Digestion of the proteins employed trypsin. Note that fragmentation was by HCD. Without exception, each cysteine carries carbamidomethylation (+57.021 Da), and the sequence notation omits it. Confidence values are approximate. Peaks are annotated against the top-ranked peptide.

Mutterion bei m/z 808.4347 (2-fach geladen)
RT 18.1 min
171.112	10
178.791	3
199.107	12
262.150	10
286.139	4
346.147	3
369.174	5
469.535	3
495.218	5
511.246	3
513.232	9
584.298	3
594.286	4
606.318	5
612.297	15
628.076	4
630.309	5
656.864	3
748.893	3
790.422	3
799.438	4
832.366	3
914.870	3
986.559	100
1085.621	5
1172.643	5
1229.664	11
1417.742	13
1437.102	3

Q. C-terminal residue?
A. Residue: arginine (R).

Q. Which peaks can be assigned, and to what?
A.
262.150	y2
606.318	y5
986.559	y9
1085.621	y10
1172.643	y11
1229.664	y12
1417.742	y14
199.107	b2
286.139	b3
630.309	b7
656.864	y13-H2O²⁺
748.893	y15-H2O²⁺
369.174	b4-H2O
513.232	b6-H2O
612.297	b7-H2O
171.112	a2
799.438	prec-H2O²⁺

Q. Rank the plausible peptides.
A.
1. TPSTGSVPVALSKESR (0.99)

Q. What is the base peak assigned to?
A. The peak at m/z 986.559 is assigned to y9, which represents the last 9 residues (PVALSKESR), charge 1+.

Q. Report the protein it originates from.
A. Transmembrane protein 190 (TMEM190, Q8WZ59), residues 138 to 153.

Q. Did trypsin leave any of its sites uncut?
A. After K13; 1 in total.

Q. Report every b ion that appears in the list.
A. b2, b3 and b7.